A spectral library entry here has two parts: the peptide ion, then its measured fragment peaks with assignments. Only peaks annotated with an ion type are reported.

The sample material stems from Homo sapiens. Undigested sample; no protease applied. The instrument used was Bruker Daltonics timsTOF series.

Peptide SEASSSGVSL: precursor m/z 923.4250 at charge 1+
[444.174, 39.1] b5-H2O, [462.239, 29.0] y5, [531.198, 46.7] b6-H2O, [588.224, 48.0] b7-H2O, [606.230, 39.0] b7, [636.309, 41.5] y7, [677.308, 89.5] a8, [687.295, 80.3] b8-H2O, [705.297, 100.0] b8, [707.335, 32.3] y8
How sure: 99%

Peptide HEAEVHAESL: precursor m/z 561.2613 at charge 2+
[552.243, 2.1] p-H2O^2, [556.270, 1.7] y5, [566.250, 5.1] b5, [655.315, 1.5] y6, [685.314, 1.3] b6-H2O, [703.304, 6.4] b6, [774.353, 5.9] b7, [855.408, 2.7] y8, [903.393, 13.4] b8, [972.400, 3.3] b9-H2O,
[984.458, 2.8] y9, [990.419, 4.2] b9, [1121.522, 100.0] p
How sure: 99%

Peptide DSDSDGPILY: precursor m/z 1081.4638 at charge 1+
[324.226, 5.5] internal PIL, [405.127, 5.3] b4, [502.141, 6.0] b5-H2O, [505.299, 22.8] y4, [520.153, 6.5] b5, [559.156, 11.8] b6-H2O, [562.323, 11.2] y5, [577.170, 16.2] b6, [656.212, 18.1] b7-H2O, [674.220, 23.1] b7,
[677.338, 5.8] y6, [759.313, 45.8] a8, [769.291, 62.8] b8-H2O, [787.302, 100.0] b8, [882.380, 23.5] b9-H2O, [900.386, 62.5] b9, [1064.463, 10.1] p-NH3
How sure: 99%

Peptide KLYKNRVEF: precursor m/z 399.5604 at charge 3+
[387.234, 10.6] b3-H2O, [393.887, 10.6] p-NH3^3, [402.240, 10.5] b6^2, [499.260, 29.0] internal NRVE, [550.293, 17.7] y4, [562.301, 23.6] internal YKNR, [664.337, 83.1] y5, [786.448, 30.9] b6-NH3, [792.430, 100.0] y6, [938.471, 14.7] y7-NH3,
[955.492, 70.0] y7, [1031.584, 25.3] b8, [1068.575, 36.1] y8
How sure: 99%

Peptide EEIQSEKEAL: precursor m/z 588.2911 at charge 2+
[460.272, 19.1] y4, [474.220, 16.2] internal SEKE, [659.315, 22.1] y6-NH3, [676.345, 100.0] y6, [716.319, 15.0] b6, [786.391, 24.5] y7-H2O, [787.384, 88.6] y7-NH3, [804.403, 67.2] y7, [917.489, 57.6] y8, [955.425, 29.1] b8-H2O,
[973.437, 40.2] b8, [1026.461, 37.2] b9-H2O, [1044.486, 23.6] b9, [1046.533, 16.6] y9
How sure: 99%